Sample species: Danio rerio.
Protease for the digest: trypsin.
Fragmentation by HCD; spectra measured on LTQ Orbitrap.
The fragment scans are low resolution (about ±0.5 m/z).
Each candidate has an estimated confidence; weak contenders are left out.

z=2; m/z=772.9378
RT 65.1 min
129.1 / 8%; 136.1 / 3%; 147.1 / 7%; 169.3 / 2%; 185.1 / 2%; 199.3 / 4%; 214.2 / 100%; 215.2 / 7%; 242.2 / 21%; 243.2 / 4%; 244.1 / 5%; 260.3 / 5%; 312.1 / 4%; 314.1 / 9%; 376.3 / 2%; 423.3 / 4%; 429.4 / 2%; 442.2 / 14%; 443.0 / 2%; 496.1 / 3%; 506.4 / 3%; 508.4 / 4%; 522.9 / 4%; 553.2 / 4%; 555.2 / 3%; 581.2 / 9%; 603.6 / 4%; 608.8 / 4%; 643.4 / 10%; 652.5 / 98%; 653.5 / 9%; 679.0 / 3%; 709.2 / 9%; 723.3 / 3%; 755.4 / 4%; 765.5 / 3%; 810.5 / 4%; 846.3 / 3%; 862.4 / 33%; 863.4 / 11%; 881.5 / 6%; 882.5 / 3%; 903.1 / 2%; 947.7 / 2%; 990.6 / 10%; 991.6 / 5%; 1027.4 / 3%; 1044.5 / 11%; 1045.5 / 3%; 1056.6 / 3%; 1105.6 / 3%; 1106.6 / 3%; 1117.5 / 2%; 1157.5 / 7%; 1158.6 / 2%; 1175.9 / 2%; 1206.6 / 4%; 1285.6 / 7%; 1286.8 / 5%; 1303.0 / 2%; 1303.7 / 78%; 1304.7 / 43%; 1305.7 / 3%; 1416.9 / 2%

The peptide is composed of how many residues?
14 residues long.

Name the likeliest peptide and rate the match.
(+57.02)-ALPTDKPLASAYLK
Assignment confidence: 85%

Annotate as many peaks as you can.
- y1, 147.1
- y2, 260.3
- y3, 423.3
- y5, 581.2
- y7, 765.5
- y8, 862.4
- y9, 990.6
- y11, 1206.6
- y12, 1303.7
- y13, 1416.9
- y13 2+, 709.2
- b2, 242.2
- b5, 555.2
- b12, 1285.6
- b9-NH3, 947.7
- a2, 214.2
- b12 2+ or y12-H2O 2+, 643.4
- y6 or y12 2+, 652.5
- Imm-Y, 136.1
- y8 isotope, 863.4
- y9 isotope, 991.6
- y12 isotope, 1304.7

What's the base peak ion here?
It is a2 at m/z 214.2: the first 2 residues (AL), charge 1+, minus CO.

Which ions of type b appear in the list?
b2, b5 and b12.

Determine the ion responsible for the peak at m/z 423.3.
m/z 423.3 represents y3, namely the last 3 residues (YLK), charge 1+.

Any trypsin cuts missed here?
Zero.